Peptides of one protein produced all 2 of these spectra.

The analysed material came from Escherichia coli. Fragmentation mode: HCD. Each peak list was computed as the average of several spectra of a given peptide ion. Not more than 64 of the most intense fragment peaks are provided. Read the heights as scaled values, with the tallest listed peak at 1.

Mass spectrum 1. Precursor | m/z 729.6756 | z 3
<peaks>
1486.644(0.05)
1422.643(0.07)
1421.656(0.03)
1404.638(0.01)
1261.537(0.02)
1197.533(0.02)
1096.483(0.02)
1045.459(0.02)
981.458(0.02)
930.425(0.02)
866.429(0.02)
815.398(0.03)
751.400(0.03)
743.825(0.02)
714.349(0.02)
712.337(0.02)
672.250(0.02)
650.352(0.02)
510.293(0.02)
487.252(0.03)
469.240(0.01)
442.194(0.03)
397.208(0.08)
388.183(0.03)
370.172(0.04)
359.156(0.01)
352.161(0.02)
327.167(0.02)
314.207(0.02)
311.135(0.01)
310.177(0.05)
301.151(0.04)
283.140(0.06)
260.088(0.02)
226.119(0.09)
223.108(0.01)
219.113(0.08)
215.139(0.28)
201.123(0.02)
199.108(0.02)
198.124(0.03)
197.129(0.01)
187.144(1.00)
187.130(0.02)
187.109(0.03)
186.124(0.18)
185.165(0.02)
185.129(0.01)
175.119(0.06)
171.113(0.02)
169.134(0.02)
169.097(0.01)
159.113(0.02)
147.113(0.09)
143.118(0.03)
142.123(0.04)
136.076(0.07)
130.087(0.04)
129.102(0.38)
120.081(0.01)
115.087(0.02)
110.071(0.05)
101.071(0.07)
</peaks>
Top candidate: TIVSDGKPQTDN[Deamidated]DTGM[Oxidation]ISYK (near certain, 99%)
Peak labels: y1 at 147.113, y2 at 310.177, y3 at 397.208, y3 2+ at 199.108, y4 at 510.293, y6 at 714.349, y7 at 815.398, y8 at 930.425, y9 at 1045.459, y11 at 1261.537, y13 at 1486.644, y13 2+ at 743.825, b2 at 215.139, b3 at 314.207, y1-H2O at 129.102, y1-NH3 at 130.087, y6-CH4SO at 650.352, y7-CH4SO at 751.400, y8-CH4SO at 866.429, y9-CH4SO at 981.458, y10-CH4SO at 1096.483, y11-CH4SO at 1197.533, y13-CH4SO at 1422.643, b2-H2O at 197.129, a2 at 187.144, int(VS-CO) at 159.113, int(VS-H2O) at 169.097, int(GK) at 186.124, int(VS) at 187.109, int(PQ-CO) at 198.124, int(IS) at 201.123, int(PQ) at 226.119, int(SDG) at 260.088, int(DGK) at 301.151, int(PQT) at 327.167, int(VSDG) at 359.156, int(SDGK) at 388.183, int(PQTD) at 442.194, int(PQTDN[Deamidated]D) at 672.250, imm(Q) at 101.071, imm(Y) at 136.076, int(GK) iso1 at 187.130

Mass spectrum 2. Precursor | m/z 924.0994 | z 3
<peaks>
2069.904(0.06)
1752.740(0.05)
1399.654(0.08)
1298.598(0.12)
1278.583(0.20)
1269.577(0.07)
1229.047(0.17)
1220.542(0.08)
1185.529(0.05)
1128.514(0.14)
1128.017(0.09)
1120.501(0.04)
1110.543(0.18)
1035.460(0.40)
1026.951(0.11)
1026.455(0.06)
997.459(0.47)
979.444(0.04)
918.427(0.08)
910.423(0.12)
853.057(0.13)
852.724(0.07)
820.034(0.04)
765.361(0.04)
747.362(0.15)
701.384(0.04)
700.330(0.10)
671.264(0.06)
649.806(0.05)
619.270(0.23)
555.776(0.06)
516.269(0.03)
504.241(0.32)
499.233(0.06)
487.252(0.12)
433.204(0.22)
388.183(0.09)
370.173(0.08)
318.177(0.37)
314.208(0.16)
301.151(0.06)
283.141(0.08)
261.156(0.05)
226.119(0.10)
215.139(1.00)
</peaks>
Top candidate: TIVSDGKPQTDNDTGMISYKDAN[Deamidated]GNK (near certain, 99%)
Peak labels: y2 at 261.156, y3 at 318.177, y4 at 433.204, y5 at 504.241, y6 at 619.270, y7 at 747.362, y8 at 910.423, y9 at 997.459, y9 2+ at 499.233, y10 at 1110.543, y10 2+ at 555.776, y12 at 1298.598, y12 2+ at 649.806, y13 at 1399.654, y13 2+ at 700.330, y19 at 2069.904, y19 2+ at 1035.460, y21 2+ at 1128.017, y22 2+ at 1185.529, y23 2+ at 1229.047, y24 2+ at 1278.583, y24 3+ at 852.724, b2 at 215.139, b3 at 314.208, b5 at 516.269, b7 at 701.384, b15 2+ at 765.361, y3-NH3 at 301.151, y9-H2O at 979.444, y19-H2O 2+ at 1026.455, y19-NH3 2+ at 1026.951, y23-NH3 2+ at 1220.542, y24-H2O 2+ at 1269.577, parent-NH3 3+ at 918.427, int(PQ) at 226.119, int(SDGK) at 388.183, int(PQTDND) at 671.264, y24 3+ iso1 at 853.057, y21 2+ iso1 at 1128.514

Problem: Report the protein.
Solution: Uncharacterized lipoprotein YgdI (ygdI, P65292).

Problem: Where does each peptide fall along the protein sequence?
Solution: TIVSDGKPQTDNDTGMISYK (34-53), TIVSDGKPQTDNDTGMISYKDANGNK (34-59).

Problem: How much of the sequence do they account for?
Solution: 26 of 75 amino acid residues (35%).